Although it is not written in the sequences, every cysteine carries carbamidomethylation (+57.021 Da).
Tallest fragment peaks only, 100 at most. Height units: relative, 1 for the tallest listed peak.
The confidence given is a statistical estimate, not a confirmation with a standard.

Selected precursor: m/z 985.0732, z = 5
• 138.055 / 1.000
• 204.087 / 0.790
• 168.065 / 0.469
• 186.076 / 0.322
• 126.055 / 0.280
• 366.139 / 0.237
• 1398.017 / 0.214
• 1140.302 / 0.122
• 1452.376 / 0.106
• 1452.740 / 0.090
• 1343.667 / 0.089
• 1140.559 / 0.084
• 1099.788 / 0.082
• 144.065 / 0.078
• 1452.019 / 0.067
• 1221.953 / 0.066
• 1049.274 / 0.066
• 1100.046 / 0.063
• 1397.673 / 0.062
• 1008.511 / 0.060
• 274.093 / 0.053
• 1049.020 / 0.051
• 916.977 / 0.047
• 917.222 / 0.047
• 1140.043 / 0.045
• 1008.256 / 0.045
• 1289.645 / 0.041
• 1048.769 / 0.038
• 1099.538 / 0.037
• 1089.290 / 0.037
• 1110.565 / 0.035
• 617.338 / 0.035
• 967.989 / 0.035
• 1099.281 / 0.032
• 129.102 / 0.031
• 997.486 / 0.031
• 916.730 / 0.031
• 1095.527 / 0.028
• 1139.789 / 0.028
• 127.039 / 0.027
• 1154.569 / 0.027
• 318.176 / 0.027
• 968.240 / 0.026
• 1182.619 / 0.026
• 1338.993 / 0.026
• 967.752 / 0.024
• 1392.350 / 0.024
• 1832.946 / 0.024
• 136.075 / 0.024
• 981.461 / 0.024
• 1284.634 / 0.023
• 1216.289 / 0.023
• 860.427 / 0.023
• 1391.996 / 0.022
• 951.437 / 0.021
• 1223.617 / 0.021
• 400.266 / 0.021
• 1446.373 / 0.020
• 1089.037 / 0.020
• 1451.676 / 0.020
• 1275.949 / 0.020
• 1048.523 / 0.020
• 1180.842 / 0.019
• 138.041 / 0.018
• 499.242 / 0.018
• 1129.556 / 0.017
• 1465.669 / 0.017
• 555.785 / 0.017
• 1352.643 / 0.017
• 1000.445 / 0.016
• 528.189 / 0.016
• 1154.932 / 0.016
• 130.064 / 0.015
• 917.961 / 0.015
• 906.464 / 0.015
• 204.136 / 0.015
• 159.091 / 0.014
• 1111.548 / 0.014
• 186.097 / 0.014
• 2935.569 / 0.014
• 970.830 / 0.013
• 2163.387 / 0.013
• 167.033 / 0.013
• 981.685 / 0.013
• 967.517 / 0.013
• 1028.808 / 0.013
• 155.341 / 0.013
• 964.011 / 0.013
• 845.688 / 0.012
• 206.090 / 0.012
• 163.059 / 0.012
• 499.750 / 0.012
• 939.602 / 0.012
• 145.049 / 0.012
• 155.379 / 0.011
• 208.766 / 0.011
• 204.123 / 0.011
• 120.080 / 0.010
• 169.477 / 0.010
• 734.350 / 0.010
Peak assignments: 204.136 y2 | 318.176 y3 | 617.338 y5 | 860.427 y7 | 997.486 y8 | 499.242 y8^2 | 1110.565 y9 | 555.785 y9^2 | 129.102 y1-H2O | 917.961 b15-NH3^2 | 138.055 oxonium HexNAc fragment | 144.065 oxonium HexNAc fragment | 168.065 oxonium HexNAc-2H2O | 186.076 oxonium HexNAc-H2O | 204.087 oxonium HexNAc | 366.139 oxonium HexHexNAc | 528.189 oxonium Hex2HexNAc | 916.730 Y1^4 | 1048.523 Y4^4 | 1089.037 Y5^4 | 1221.953 Y1^3 | 1289.645 Y2^3 | 1343.667 Y3^3 | 1397.673 Y4^3 | 136.075 imm Y | 159.091 imm W | 916.977 Y1^4+i | 917.222 Y1^4+2i | 1048.769 Y4^4+i | 1049.020 Y4^4+2i | 1049.274 Y4^4+3i | 1089.290 Y5^4+i | 1398.017 Y4^3+i
Proposed sequence: TKPREEQYN(+1460.53)STYRVVSVLTVLHQDWLNGK
Reliability: fairly high, 90%
Chemical formula: C210H334N48O87
Precursor error: +2.2 ppm
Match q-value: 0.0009
Precursor neutral mass: 4920.330 Da

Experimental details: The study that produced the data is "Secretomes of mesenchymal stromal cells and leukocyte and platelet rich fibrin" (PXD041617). The sample is from Homo sapiens. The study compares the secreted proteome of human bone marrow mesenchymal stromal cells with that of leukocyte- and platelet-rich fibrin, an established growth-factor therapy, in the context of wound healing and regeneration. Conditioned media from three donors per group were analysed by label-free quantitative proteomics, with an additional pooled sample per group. Protein cleavage by trypsin. Measured on LTQ Orbitrap Elite (HCD).